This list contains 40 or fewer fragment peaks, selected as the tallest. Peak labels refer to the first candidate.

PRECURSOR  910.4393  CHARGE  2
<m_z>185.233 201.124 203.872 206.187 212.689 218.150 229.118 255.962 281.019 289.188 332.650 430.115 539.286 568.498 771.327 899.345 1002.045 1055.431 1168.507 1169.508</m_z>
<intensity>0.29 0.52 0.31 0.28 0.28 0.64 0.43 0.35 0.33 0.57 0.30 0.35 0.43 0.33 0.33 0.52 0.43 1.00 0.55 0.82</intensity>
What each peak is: 218.150 y2+ +AK | 289.188 y3+ +A | 539.286 y5+ +SY | 229.118 b2+ +LD | 899.345 b8+ | 1055.431 b10+ +VG | 1168.507 b11+ +I | 201.124 a2+
Matches:
- LDESDHSDVGILSYAAK: high
Modified residues: none
Chemical formula: C78H122N20O30
Mass error: +0.3 ppm
Matched intensity: 51%
Source protein: Delta-aminolevulinic acid dehydratase (hemB, Q8KCJ0)
Location: 184-200
Precursor neutral mass: 1818.864 Da
Peptide ends: one end was not made by the enzyme

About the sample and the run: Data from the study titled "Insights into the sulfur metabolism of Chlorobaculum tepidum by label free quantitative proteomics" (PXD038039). This one is from Chlorobaculum tepidum TLS. Sample conditions: material: whole cell lysate; time: 40 hours post incubation. Proteolysis was carried out with trypsin. Ion dissociation was performed by HCD.